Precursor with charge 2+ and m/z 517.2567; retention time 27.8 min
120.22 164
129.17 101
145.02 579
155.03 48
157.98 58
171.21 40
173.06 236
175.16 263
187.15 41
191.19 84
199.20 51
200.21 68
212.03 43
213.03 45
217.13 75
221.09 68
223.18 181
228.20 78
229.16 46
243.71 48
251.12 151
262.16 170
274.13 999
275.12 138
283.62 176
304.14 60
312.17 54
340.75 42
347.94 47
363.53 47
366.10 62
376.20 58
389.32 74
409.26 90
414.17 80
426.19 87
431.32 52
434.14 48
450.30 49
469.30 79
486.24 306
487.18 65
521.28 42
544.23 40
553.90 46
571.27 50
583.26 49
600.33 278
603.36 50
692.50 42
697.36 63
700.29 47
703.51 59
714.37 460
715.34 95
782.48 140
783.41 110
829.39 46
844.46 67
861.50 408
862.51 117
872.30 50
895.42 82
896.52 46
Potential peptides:
- TAFNNPDVR	0.99
Modified residues: none | Elemental formula: C44H68N14O15 | Matched intensity: 59% | Bond coverage: 7 of 8 | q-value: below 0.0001 | Protein: acetolactate synthase (MSMEI_4545, I7GDW7) | Location: 339-347 | Precursor neutral mass: 1032.499 Da
Ions assigned:
120.22 164 imm(F)
129.17 101 none
145.02 579 a2
155.03 48 b2-H2O
157.98 58 none
171.21 40 none
173.06 236 b2
175.16 263 y1
187.15 41 none
191.19 84 none
199.20 51 none
200.21 68 none
212.03 43 none
213.03 45 none
217.13 75 none
221.09 68 none
223.18 181 none
228.20 78 none
229.16 46 none
243.71 48 y4²⁺
251.12 151 none
262.16 170 none
274.13 999 y2
275.12 138 none
283.62 176 none
304.14 60 none
312.17 54 none
340.75 42 none
347.94 47 none
363.53 47 none
366.10 62 none
376.20 58 none
389.32 74 y3
409.26 90 none
414.17 80 none
426.19 87 none
431.32 52 y7²⁺
434.14 48 b4
450.30 49 none
469.30 79 y4-NH3
486.24 306 y4
487.18 65 y4+i
521.28 42 none
544.23 40 none
553.90 46 none
571.27 50 none
583.26 49 y5-NH3
600.33 278 y5
603.36 50 none
692.50 42 none
697.36 63 y6-NH3
700.29 47 none
703.51 59 none
714.37 460 y6
715.34 95 y6+i
782.48 140 none
783.41 110 none
829.39 46 none
844.46 67 y7-NH3
861.50 408 y7
862.51 117 y7+i
872.30 50 none
895.42 82 none
896.52 46 none

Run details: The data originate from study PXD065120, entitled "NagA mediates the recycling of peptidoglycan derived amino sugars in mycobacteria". The sample under study is from Mycolicibacterium smegmatis. Sample conditions: material: whole cells; medium: Middlebrook 7H9; time: mid-exponential phase (OD600 0.8); genotype: nagA deletion mutant. Protein digestion was performed with trypsin. The instrument used was Orbitrap Fusion. Fragment masses are of low resolution, good to about 0.5 m/z.